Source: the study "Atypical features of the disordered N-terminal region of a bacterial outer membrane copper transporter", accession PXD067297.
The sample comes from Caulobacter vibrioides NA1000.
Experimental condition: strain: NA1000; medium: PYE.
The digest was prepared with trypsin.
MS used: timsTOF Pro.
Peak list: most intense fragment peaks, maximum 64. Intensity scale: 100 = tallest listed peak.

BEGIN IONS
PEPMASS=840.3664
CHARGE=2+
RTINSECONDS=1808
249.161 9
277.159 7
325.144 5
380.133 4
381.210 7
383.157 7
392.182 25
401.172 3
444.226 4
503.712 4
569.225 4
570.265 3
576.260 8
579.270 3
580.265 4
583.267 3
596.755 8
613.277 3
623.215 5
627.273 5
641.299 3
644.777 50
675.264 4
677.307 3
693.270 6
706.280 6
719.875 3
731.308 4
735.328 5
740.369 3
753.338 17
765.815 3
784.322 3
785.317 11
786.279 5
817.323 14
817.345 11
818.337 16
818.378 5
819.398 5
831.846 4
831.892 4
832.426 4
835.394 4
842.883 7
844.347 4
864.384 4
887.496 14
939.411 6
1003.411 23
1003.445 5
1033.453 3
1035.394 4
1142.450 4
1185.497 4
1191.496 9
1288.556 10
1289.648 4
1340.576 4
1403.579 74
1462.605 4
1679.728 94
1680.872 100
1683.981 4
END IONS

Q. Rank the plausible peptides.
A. LYDPSTWSM[Oxidation]SDYAK
Probability: 99%

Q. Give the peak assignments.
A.
381.210 y3
583.267 y5
817.345 y7
1003.411 y8
1191.496 y10
1288.556 y11
644.777 y11++
1403.579 y12
277.159 b2
392.182 b3
576.260 b5
677.307 b6
1462.605 b12
753.338 y7-CH4SO
1033.453 b9-CH4SO
249.161 a2
831.846 prec-NH3++
1679.728 prec
706.280 internal PSTWSM[Oxidation]

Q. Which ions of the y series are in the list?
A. y3, y5, y7, y8, y10, y11 and y12.

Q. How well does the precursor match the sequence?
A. The expected m/z is 840.3665, making the error -0.1 ppm.